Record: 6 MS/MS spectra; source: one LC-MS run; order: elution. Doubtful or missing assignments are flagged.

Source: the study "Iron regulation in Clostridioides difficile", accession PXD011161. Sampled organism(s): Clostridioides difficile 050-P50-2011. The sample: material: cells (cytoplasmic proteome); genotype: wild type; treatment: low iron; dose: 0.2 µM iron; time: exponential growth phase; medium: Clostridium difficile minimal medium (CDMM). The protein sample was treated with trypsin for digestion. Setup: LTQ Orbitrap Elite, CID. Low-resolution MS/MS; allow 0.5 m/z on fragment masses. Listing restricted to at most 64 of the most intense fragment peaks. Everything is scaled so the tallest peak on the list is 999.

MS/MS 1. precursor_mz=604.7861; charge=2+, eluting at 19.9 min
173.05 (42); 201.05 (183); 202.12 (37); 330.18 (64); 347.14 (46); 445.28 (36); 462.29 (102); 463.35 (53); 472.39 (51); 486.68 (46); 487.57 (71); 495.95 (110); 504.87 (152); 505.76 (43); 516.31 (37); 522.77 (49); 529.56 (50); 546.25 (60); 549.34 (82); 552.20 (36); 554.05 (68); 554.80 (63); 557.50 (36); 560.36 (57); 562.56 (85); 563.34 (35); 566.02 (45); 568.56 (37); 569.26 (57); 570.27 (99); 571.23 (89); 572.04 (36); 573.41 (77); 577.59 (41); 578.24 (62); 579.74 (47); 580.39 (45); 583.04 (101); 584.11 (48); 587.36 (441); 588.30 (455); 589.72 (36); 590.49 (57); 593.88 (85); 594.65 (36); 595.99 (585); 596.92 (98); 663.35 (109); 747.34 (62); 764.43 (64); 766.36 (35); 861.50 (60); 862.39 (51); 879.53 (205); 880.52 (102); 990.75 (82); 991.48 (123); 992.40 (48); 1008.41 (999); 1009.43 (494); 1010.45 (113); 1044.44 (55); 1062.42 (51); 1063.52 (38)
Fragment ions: 173.05 = a2, 201.05 = b2, 347.14 = y3, 462.29 = y4, 495.95 = y9-H2O²⁺, 504.87 = y9²⁺, 546.25 = b5, 549.34 = y5, 595.99 = prec-H2O²⁺, 663.35 = y6, 764.43 = y7, 861.50 = y8-H2O, 879.53 = y8, 880.52 = y8+i, 991.48 = y9-NH3, 992.40 = y9-NH3+i, 1008.41 = y9, 1009.43 = y9+i, 1044.44 = b10-H2O, 1062.42 = b10, 1063.52 = b10+i
Candidates: {"TVEDTNSN[+0.9840]SIK": "98%"}
Mass error: +0.7 ppm
Intensity explained: 53%

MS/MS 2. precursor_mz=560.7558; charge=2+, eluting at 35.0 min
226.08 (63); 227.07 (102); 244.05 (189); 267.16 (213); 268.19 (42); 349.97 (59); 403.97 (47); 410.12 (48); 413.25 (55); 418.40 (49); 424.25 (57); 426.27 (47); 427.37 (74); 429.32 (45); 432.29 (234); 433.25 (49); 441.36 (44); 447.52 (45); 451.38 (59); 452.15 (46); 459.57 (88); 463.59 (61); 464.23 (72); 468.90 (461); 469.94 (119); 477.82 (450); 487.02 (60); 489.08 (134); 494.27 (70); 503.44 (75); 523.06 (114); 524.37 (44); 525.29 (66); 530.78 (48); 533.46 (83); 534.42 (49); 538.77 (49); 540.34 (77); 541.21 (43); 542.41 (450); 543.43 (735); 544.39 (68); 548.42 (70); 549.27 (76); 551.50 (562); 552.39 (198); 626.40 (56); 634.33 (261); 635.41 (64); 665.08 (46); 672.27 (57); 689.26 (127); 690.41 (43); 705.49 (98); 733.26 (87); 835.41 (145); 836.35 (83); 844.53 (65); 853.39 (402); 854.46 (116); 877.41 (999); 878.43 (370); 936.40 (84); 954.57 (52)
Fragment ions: 226.08 = b2-H2O, 227.07 = b2-NH3, 244.05 = b2, 432.29 = y4, 433.25 = y4+i, 551.50 = prec-H2O²⁺, 634.33 = y6, 635.41 = y6+i, 672.27 = b7-NH3, 689.26 = b7, 690.41 = b7+i, 705.49 = y7, 877.41 = y9, 878.43 = y9+i
Candidates: {"DQN[+0.9840]GAAMSLGR": "98%"}
Mass error: -0.7 ppm
Intensity explained: 36%

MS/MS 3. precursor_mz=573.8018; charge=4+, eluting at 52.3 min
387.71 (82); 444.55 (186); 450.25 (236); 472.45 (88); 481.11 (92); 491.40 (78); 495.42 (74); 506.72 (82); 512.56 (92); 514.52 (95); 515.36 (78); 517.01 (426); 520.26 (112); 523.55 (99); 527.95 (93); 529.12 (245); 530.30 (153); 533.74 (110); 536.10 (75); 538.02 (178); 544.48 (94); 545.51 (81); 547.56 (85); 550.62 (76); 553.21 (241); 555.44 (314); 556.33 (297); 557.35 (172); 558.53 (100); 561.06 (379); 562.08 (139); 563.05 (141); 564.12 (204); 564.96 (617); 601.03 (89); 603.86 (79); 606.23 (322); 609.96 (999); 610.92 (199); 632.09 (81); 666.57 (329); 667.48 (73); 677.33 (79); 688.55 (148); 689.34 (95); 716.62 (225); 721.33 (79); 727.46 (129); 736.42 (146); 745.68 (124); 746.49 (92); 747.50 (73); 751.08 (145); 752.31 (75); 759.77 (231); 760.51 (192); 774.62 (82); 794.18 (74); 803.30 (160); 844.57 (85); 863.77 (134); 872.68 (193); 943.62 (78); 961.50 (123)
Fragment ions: 450.25 = y4, 495.42 = y10²⁺, 538.02 = b10²⁺, 606.23 = y6, 609.96 = y12²⁺, 666.57 = y13²⁺, 677.33 = y7, 745.68 = y15²⁺, 803.30 = b7 or y16²⁺, 872.68 = b17²⁺, 943.62 = b9-H2O, 961.50 = b9
Candidates: {"IPHLNLN[+0.9840]GTINDKSPAGVSESK": "75%", "IPHLN[+0.9840]LNGTINDKSPAGVSESK": "10%"}
The site of the modification is ambiguous.

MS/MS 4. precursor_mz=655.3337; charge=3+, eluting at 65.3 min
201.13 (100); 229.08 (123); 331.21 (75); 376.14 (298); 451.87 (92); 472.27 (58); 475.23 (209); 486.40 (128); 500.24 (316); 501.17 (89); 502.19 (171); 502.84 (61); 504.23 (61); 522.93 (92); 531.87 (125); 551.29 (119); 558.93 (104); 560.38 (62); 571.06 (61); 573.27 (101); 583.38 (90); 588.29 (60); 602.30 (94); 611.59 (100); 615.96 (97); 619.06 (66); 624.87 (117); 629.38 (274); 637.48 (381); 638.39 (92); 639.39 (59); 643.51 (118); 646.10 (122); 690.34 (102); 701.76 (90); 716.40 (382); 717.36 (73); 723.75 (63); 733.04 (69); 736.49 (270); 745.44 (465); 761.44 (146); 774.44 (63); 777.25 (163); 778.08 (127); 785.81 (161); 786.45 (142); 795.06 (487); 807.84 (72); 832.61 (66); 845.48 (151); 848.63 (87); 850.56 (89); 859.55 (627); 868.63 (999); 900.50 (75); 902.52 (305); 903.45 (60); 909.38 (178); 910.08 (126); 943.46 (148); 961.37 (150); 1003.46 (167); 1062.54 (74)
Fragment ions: 201.13 = a2, 229.08 = b2, 376.14 = b3, 451.87 = y8²⁺, 472.27 = b9-H2O²⁺, 475.23 = b4, 500.24 = y4, 501.17 = y4+i, 502.19 = y9²⁺, 522.93 = b10-H2O²⁺, 531.87 = b10²⁺, 551.29 = b11-H2O²⁺, 558.93 = y10²⁺, 560.38 = b11²⁺, 602.30 = y11²⁺, 615.96 = b12-H2O²⁺, 624.87 = b12²⁺, 629.38 = y5, 637.48 = y12²⁺, 690.34 = b6, 701.76 = y13²⁺, 716.40 = y6, 717.36 = y6+i, 723.75 = b14-H2O²⁺, 733.04 = b14²⁺, 745.44 = y14²⁺, 761.44 = b7, 795.06 = y15²⁺, 845.48 = y7, 859.55 = y16-H2O²⁺, 868.63 = y16²⁺, 900.50 = b17-H2O²⁺, 902.52 = y8, 903.45 = y8+i, 909.38 = b17²⁺, 943.46 = b9-H2O, 961.37 = b9, 1003.46 = y9, 1062.54 = b10
Candidates: {"DLFVSQASLTGESEPIE[+14.0157]K": "65%", "DLFVSQASLTGESE[+14.0157]PIEK": "20%"}
The site of the modification is ambiguous.

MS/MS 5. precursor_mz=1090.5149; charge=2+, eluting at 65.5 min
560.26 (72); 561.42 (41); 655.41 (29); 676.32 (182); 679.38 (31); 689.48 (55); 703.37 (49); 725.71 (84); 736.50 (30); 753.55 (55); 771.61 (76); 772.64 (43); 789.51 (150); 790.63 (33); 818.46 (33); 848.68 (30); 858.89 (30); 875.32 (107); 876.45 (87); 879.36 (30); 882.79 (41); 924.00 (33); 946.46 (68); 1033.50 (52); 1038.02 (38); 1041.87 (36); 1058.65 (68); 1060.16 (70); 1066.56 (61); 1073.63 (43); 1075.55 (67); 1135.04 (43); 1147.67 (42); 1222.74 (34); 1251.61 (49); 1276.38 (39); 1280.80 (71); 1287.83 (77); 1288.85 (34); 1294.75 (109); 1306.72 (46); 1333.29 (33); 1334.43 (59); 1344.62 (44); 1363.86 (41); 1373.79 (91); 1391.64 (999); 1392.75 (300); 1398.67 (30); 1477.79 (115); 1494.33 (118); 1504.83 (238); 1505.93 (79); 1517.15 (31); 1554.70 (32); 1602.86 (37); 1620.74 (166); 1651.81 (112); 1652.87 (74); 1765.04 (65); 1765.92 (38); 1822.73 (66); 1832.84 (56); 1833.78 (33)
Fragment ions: 560.26 = y6, 676.32 = b6, 703.37 = y7, 789.51 = b7, 790.63 = b7+i, 818.46 = y8, 875.32 = y9, 946.46 = y10, 1033.50 = y11, 1147.67 = b11, 1287.83 = b13-H2O, 1288.85 = b13-H2O+i, 1294.75 = y14, 1344.62 = b14-H2O, 1373.79 = y15-H2O, 1391.64 = y15, 1392.75 = y15+i, 1477.79 = b15, 1504.83 = y16, 1505.93 = y16+i, 1602.86 = b16-H2O, 1620.74 = b16, 1651.81 = y17, 1652.87 = y17+i, 1832.84 = b18, 1833.78 = b18+i
Candidates: {"SSQIIM[+15.9949]LPGGFSAGDE[+14.0157]PDGSGK": "85%"}
Mass error: +2.3 ppm
Intensity explained: 64%

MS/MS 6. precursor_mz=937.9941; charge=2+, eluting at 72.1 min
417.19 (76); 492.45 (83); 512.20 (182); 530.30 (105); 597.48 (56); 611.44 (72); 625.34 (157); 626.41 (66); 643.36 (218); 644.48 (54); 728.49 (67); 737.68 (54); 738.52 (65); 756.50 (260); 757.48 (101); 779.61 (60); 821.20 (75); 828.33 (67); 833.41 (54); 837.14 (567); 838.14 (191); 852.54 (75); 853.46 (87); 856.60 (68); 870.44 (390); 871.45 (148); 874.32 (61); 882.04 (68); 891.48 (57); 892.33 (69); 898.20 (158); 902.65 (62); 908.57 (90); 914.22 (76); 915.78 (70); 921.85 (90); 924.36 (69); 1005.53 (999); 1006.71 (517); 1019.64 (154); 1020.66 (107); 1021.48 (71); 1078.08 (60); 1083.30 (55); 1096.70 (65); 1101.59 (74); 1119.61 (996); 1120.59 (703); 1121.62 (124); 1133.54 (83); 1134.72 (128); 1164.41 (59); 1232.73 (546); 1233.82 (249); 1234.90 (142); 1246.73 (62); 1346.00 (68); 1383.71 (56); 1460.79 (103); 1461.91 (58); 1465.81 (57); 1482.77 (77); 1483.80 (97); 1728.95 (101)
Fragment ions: 492.45 = y4, 512.20 = b5-H2O, 530.30 = b5, 625.34 = b6-H2O, 626.41 = b6-H2O+i, 643.36 = b6, 644.48 = b6+i, 728.49 = a7, 738.52 = b7-H2O, 756.50 = b7, 757.48 = b7+i, 779.61 = y7, 852.54 = b8-H2O, 853.46 = b8-NH3, 870.44 = b8, 871.45 = b8+i, 891.48 = y8-NH3, 908.57 = y8, 1005.53 = y9, 1006.71 = y9+i, 1096.70 = b10, 1101.59 = y10-H2O, 1119.61 = y10, 1120.59 = y10+i, 1232.73 = y11, 1233.82 = y11+i, 1383.71 = b13, 1460.79 = y13, 1461.91 = y13+i, 1465.81 = b14-NH3, 1482.77 = b14, 1728.95 = b16
Candidates: {"ISAE[+14.0157]DIINPETGEVFVK": "80%"}